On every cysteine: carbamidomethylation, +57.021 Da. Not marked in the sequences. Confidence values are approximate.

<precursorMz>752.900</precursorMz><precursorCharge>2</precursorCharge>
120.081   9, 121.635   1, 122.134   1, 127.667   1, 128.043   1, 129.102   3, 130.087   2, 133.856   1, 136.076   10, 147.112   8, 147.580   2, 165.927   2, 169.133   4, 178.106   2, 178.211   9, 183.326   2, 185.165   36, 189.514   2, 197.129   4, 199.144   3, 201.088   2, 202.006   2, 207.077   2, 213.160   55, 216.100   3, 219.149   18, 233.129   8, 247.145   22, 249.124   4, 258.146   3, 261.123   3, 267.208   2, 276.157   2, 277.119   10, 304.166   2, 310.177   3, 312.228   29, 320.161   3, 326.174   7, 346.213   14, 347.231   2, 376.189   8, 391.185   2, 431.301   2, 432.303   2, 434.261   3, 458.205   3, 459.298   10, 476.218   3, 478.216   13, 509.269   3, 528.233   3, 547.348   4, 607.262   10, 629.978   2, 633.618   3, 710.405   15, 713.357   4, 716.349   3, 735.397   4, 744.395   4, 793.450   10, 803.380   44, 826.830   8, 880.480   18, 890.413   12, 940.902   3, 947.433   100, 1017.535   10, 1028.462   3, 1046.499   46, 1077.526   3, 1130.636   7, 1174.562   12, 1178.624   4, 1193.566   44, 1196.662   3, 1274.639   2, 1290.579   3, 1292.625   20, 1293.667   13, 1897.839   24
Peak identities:
| m/z | ion |
|---|---|
| 147.112 | y1 |
| 276.157 | y2 |
| 391.185 | y3 |
| 478.216 | y4 |
| 607.262 | y5 |
| 803.380 | y7 |
| 890.413 | y8 |
| 947.433 | y9 |
| 1046.499 | y10 |
| 1193.566 | y11 |
| 1292.625 | y12 |
| 213.160 | b2 |
| 312.228 | b3 |
| 459.298 | b4 |
| 129.102 | y1-H2O |
| 130.087 | y1-NH3 |
| 258.146 | y2-H2O |
| 1274.639 | y12-H2O |
| 185.165 | a2 |
| 431.301 | a4 |
| 744.395 | parent-NH3^2 |
| 169.133 | int. PV-CO |
| 197.129 | int. PV |
| 199.144 | int. VV |
| 219.149 | int. VF-CO |
| 247.145 | int. VF |
| 304.166 | int. FVG |
| 326.174 | int. PVE |
| 346.213 | int. VVF |
| 528.233 | int. PVESD |
| 120.081 | imm. F |
Best candidate: IVVFVGSPVESDEK (confidence 99%)
Mods: none | Chemical formula: C68H109N15O23 | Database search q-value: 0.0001 | Precursor neutral mass: 1503.785 Da | Residues the ladder does not order: I1-V2, P8-V9

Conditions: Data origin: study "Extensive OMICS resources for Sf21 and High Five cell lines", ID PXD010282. Species in the dataset: Spodoptera frugiperda and Trichoplusia ni. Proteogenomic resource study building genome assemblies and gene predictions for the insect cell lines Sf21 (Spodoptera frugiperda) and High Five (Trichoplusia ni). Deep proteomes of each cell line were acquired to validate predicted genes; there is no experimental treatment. The sample: strain: High Five; material: cells; extract: tryptic peptides, high pH reversed-phase prefractionated; method: MaxQuant Andromeda peak list, HCD FTMS. Proteolytic enzyme: trypsin. Fragment m/z values are singly charged equivalents where a charge could be assigned, and as recorded otherwise.